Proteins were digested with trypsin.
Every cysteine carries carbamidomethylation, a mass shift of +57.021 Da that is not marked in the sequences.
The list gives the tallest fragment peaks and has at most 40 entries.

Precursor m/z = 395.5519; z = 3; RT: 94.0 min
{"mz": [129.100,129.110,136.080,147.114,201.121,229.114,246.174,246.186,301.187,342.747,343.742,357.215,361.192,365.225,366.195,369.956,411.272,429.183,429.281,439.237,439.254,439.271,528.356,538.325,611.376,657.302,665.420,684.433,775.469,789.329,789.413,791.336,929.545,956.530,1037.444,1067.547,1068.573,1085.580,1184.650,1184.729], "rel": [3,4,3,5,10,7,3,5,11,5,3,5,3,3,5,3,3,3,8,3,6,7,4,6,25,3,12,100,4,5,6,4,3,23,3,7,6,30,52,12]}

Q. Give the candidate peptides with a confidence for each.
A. {"VEYQHVKPGK": 0.99}

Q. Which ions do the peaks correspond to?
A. y1 147.11, a2 201.12, b2 229.11, y3 301.19, y4-H2O 411.27, y4 429.28, y5 528.36, b5 657.30, y6 665.42, y8 956.53, y9-H2O 1067.55, y9-NH3 1068.57, y9 1085.58, precursor 1184.65

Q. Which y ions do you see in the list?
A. y1, y3, y4, y5, y6, y8 and y9.

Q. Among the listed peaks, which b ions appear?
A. b2 and b5.

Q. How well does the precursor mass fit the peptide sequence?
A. The calculated m/z equals 395.5523; accordingly, the error equals -0.9 ppm.

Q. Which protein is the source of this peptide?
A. Elongation factor P (efp, P56004, Helicobacter pylori), residues 24 to 33.